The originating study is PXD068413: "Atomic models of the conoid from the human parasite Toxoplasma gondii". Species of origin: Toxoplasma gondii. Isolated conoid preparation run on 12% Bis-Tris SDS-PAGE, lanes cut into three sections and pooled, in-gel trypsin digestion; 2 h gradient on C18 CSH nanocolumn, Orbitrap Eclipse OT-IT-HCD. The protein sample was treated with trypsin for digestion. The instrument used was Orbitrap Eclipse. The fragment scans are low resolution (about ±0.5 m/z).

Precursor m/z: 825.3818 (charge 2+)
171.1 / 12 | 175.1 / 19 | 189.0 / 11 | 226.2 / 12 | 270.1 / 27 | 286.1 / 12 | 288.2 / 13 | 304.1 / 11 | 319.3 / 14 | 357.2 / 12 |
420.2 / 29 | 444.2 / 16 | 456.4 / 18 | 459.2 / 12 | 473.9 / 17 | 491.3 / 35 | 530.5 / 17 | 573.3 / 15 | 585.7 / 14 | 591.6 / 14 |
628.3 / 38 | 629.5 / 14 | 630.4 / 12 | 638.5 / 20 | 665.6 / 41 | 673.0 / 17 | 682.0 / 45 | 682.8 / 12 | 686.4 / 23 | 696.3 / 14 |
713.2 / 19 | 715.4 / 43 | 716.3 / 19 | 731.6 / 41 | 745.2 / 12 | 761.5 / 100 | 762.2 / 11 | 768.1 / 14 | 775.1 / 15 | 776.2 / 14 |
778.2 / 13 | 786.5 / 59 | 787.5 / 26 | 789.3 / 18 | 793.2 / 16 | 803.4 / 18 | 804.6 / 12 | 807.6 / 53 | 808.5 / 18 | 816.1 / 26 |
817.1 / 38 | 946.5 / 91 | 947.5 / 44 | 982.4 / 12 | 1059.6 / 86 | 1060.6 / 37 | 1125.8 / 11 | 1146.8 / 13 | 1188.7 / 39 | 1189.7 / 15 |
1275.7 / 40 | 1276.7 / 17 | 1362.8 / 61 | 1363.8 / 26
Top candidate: TSVSSELC(+57.02)ASHATSGR, probability 99%
Calculated mass: 1648.7475 Da
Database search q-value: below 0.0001
Protein: Uncharacterized protein (TGME49_272155, S8GJ81)
Residues: 3701-3716
Protein's organism: Toxoplasma gondii
Peaks accounted for:
171.1 / 12 "b2-H2O" | 175.1 / 19 "y1" | 189.0 / 11 "b2" | 226.2 / 12 "unknown" | 270.1 / 27 "unknown" | 286.1 / 12 "unknown" | 288.2 / 13 "b3" | 304.1 / 11 "unknown" | 319.3 / 14 "y3" | 357.2 / 12 "b4-H2O" |
420.2 / 29 "y4" | 444.2 / 16 "b5-H2O" | 456.4 / 18 "unknown" | 459.2 / 12 "unknown" | 473.9 / 17 "y9++" | 491.3 / 35 "y5" | 530.5 / 17 "y10++" | 573.3 / 15 "b6-H2O" | 585.7 / 14 "unknown" | 591.6 / 14 "unknown" |
628.3 / 38 "y6" | 629.5 / 14 "y6 isotope" | 630.4 / 12 "unknown" | 638.5 / 20 "y12++" | 665.6 / 41 "unknown" | 673.0 / 17 "unknown" | 682.0 / 45 "y13++" | 682.8 / 12 "unknown" | 686.4 / 23 "b7-H2O" | 696.3 / 14 "unknown" |
713.2 / 19 "unknown" | 715.4 / 43 "y7" | 716.3 / 19 "y7 isotope" | 731.6 / 41 "y14++" | 745.2 / 12 "unknown" | 761.5 / 100 "unknown" | 762.2 / 11 "unknown" | 768.1 / 14 "unknown" | 775.1 / 15 "y15++" | 776.2 / 14 "unknown" |
778.2 / 13 "unknown" | 786.5 / 59 "y8" | 787.5 / 26 "y8 isotope" | 789.3 / 18 "unknown" | 793.2 / 16 "unknown" | 803.4 / 18 "unknown" | 804.6 / 12 "unknown" | 807.6 / 53 "unknown" | 808.5 / 18 "unknown" | 816.1 / 26 "unknown" |
817.1 / 38 "unknown" | 946.5 / 91 "y9" | 947.5 / 44 "y9 isotope" | 982.4 / 12 "unknown" | 1059.6 / 86 "y10" | 1060.6 / 37 "y10 isotope" | 1125.8 / 11 "unknown" | 1146.8 / 13 "unknown" | 1188.7 / 39 "y11" | 1189.7 / 15 "y11 isotope" |
1275.7 / 40 "y12" | 1276.7 / 17 "y12 isotope" | 1362.8 / 61 "y13" | 1363.8 / 26 "y13 isotope"